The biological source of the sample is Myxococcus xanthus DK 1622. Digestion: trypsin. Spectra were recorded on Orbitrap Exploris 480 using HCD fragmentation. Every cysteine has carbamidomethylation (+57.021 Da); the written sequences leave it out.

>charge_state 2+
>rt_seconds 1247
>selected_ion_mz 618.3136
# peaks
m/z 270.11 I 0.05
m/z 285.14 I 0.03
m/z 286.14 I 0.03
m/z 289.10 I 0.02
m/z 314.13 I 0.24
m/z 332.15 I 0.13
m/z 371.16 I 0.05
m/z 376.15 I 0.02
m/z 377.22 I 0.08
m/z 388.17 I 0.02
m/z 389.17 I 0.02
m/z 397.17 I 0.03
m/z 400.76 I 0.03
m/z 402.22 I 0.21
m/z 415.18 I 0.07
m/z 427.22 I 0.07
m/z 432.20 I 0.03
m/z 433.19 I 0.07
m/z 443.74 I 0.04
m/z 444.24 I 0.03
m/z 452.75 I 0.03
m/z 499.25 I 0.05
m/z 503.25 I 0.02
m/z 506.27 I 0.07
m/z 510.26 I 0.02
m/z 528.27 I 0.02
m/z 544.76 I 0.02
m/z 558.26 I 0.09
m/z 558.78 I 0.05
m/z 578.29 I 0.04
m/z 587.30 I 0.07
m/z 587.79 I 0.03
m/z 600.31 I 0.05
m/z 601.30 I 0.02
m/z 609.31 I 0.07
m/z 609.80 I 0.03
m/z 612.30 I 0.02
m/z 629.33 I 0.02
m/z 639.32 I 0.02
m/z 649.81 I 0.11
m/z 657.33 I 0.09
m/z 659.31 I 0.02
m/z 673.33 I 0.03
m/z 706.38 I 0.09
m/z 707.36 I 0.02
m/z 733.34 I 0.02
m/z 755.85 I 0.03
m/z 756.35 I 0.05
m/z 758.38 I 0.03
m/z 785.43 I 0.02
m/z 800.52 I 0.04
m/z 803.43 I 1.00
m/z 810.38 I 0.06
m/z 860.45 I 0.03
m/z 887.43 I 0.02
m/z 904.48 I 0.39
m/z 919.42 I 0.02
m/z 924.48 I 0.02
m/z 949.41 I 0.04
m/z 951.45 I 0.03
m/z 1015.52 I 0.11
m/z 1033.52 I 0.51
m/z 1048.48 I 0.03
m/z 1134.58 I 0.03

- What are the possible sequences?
  #1 TTETPSLEMVK | confident, 99%

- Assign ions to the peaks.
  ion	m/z
internal TPS	286.14
b3-H2O	314.13
b3	332.15
y3	377.22
y7++	402.22
b4-H2O	415.18
internal PSLE	427.22
b4	433.19
y8-H2O++	443.74
y8-NH3++	444.24
y8++	452.75
y4	506.27
internal PSLEM	558.26
y10-H2O++	558.78
precursor-H2O++	609.31
precursor-NH3++	609.80
internal PSLEMV	657.33
y6	706.38
y7-H2O	785.43
y7	803.43
y8	904.48
y9-H2O	1015.52
y9	1033.52
y10	1134.58